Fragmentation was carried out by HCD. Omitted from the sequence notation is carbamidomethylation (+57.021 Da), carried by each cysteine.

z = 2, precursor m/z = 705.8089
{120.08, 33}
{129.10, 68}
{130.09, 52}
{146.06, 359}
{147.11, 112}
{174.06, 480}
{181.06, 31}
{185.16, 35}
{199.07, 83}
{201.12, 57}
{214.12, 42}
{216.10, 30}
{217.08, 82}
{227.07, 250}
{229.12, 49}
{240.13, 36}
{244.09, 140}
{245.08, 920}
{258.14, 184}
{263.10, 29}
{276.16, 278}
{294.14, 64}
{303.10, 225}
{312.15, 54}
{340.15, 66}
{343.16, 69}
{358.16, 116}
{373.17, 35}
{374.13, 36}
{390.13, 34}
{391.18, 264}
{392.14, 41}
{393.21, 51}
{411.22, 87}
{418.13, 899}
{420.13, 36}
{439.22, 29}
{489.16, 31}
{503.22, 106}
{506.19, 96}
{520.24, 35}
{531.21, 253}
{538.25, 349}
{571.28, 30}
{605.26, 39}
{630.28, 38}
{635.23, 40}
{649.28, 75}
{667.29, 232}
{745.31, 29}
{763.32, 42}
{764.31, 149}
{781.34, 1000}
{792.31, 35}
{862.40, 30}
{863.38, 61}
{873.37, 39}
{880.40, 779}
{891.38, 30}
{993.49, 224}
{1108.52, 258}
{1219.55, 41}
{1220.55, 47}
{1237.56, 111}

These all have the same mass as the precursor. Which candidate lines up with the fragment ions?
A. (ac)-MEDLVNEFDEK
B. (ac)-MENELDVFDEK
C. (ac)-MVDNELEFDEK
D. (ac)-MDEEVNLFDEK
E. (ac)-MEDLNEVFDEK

A, (ac)-MEDLVNEFDEK. Matched b and y ions by option: 16 for A, 9 for B, 8 for C, 9 for D and 13 for E.

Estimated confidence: almost certain
Peaks accounted for: {"120.08": "immonium F", "129.10": "y1-18", "130.09": "y1-17", "146.06": "a1", "147.11": "y1", "174.06": "b1", "201.12": "int(DL-28)", "214.12": "int(VN)", "216.10": "int(NE-28)", "217.08": "int(ED-28)", "227.07": "int(ED-18)", "229.12": "int(DL)", "244.09": "int(NE)", "245.08": "int(ED)", "258.14": "y2-18", "263.10": "int(FD)", "276.16": "y2", "303.10": "b2", "340.15": "int(EDL-18)", "343.16": "int(VNE)", "358.16": "int(EDL)", "373.17": "y3-18", "390.13": "a3", "391.18": "y3", "418.13": "b3", "503.22": "a4", "506.19": "int(NEFD)", "520.24": "y4-18", "531.21": "b4", "538.25": "y4", "630.28": "b5", "649.28": "y5-18", "667.29": "y5", "763.32": "y6-18", "764.31": "y6-17", "781.34": "y6", "862.40": "y7-18", "863.38": "y7-17", "873.37": "b7", "880.40": "y7", "993.49": "y8", "1108.52": "y9", "1219.55": "y10-18", "1220.55": "y10-18 M+1", "1237.56": "y10"}